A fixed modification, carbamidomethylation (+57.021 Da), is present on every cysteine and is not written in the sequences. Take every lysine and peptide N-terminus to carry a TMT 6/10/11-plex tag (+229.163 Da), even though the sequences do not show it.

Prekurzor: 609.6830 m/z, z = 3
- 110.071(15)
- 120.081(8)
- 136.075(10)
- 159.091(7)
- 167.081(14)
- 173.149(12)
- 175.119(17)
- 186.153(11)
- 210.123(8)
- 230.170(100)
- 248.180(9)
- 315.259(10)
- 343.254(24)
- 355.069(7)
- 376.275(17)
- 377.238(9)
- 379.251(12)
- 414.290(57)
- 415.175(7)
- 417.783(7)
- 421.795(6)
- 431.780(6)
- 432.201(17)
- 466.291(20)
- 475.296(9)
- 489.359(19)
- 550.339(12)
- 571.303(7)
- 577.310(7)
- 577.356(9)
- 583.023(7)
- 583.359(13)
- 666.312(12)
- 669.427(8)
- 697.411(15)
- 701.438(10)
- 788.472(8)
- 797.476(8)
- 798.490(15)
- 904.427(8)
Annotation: 376.28 [y1+ +K], 489.36 [y2+ +L], 701.44 [y4+ +PD], 798.49 [y5+ +P], 377.24 [b1+ +F], 431.78 [b3++ +QK], 466.29 [b4-H3PO4++], 120.08 [immonium F], 230.17 [whole tag]
Possible identities: {"FQKS[+79.9663]PPDLK": "99%"}
Formula: C73[13C]12H139N15[15N]3O23P; Calculated mass: 1826.0312 Da; Cleavages seen: 6 of 8; Protein: Transforming acidic coiled-coil-containing protein 1 (TACC1, O75410); Residues: 284-292; Taxon: Homo sapiens; Order not shown by the fragments: Q2-K3, P6-D7

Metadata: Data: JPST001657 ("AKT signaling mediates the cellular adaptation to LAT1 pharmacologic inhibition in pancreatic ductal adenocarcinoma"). Material from Homo sapiens was analysed. The protease here was trypsin. The spectra were recorded on Q Exactive.